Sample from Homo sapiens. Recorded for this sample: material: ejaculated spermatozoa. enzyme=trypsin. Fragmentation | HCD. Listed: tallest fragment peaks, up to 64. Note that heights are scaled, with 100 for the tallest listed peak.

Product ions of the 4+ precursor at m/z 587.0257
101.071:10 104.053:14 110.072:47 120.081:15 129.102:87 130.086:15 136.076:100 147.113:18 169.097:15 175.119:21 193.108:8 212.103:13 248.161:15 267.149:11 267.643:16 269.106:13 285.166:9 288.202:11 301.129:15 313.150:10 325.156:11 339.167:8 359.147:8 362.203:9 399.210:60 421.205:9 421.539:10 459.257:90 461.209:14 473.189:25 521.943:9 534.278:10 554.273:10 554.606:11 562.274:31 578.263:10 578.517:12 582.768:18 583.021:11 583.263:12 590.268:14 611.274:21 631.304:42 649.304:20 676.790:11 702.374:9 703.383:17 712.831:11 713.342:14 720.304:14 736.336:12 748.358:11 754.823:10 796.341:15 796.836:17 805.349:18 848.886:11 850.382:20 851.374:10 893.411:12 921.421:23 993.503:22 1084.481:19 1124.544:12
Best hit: RQNYSSNAYHMSSTMKPNTK
Confidence: almost certain, 99%
Other candidates: none close
PTMs: none | Calculated mass: 2344.0688 Da | Precursor mass error: +2.1 ppm | Explained intensity: 75% | Bonds covered: 15 of 19 | Taxon: Homo sapiens | Neutral mass: 2344.074 Da | Order taken from the database: R1-Q2, S13-K16
Fragment matches:
101.071 → immonium Q
104.053 → immonium M
110.072 → immonium H
129.102 → y1-H2O
130.086 → y1-NH3
136.076 → immonium Y
147.113 → y1
212.103 → internal PN
248.161 → y2
269.106 → internal HM
285.166 → b2
301.129 → internal YH
313.150 → internal PNT
325.156 → b5++
362.203 → y3
399.210 → b3
421.205 → y11+++
421.539 → y11+++ 13C
459.257 → y4
461.209 → b8++
534.278 → a4
562.274 → b4
582.768 → p-NH3++++
583.021 → p-NH3++++ 13C
611.274 → b10++
631.304 → y11++
649.304 → b5
676.790 → b11++
712.831 → y12++
720.304 → b12++
736.336 → b6
748.358 → y13++
754.823 → b13-H2O++
805.349 → b14-H2O++
848.886 → y15++
850.382 → b7
921.421 → b8
993.503 → y9
1084.481 → b9
1124.544 → y10